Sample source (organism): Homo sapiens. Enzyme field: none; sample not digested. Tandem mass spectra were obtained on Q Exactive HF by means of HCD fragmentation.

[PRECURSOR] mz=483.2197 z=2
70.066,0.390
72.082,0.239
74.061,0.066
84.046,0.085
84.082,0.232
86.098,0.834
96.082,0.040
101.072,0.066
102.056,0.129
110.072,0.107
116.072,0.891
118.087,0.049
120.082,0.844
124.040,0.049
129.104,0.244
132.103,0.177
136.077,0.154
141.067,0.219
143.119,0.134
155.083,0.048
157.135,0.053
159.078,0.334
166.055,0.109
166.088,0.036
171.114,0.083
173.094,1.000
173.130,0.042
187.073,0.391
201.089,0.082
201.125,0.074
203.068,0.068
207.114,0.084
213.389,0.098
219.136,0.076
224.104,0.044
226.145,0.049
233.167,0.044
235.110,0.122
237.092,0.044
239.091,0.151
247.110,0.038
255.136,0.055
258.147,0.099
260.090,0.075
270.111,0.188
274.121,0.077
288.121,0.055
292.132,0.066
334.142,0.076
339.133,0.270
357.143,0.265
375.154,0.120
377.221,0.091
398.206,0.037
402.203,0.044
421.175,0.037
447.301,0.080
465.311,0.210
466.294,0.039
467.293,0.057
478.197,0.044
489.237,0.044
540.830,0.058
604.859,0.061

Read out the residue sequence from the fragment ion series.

The precursor m/z of 483.2197 at charge 2+ translates to a neutral mass of 964.425 Da.

From a start of water plus a proton (19.018), the y ions read from the C-terminal end:
y1 116.072: +97.054 = P
y2 173.094: +57.022 = G
y3 288.121: +115.027 = D
y4 375.154: +87.033 = S
MH+ exceeds the last y ion by 590.28, corresponding to a gap (residues unknown)

The b series is read from the N-terminus and starts from a proton (1.007):
b 187.073: +186.066 = a gap that may be W, or A + D, or E + G (this step gives no order)
b 334.142: +147.069 = F
b 421.175: +87.033 = S
b 478.197: +57.022 = G

b 478.197 plus y 375.154 differs from the neutral mass plus two protons by 113.09 = L/I

Reading, N- to C-terminus: <gap 186.066>FSGLSDGP (unresolved stretches are given as masses). Read L as L or I.

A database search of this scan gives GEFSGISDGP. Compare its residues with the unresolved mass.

The gap of 186.066 is GE, calculated 186.064.
Peptide mass: 964.414 Da (calculated).

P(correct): 99%
Explained peaks: 70.066 is immonium P; 84.046 is immonium E-H2O; 86.098 is immonium L/I; 102.056 is immonium E; 116.072 is y1; 120.082 is immonium F; 143.119 is GI-CO internal; 155.083 is y2-H2O; 159.078 is a2; 171.114 is GI internal; 173.094 is y2; 173.130 is IS-CO internal; 187.073 is b2; 201.125 is IS internal; 203.068 is SD internal; 207.114 is FS-CO internal; 235.110 is FS internal; 258.147 is SGI internal; 260.090 is SDG internal; 270.111 is y3-H2O; 274.121 is FSG-H2O internal; 288.121 is y3; 292.132 is FSG internal; 334.142 is b3; 357.143 is y4-H2O; 375.154 is y4; 421.175 is b4; 478.197 is b5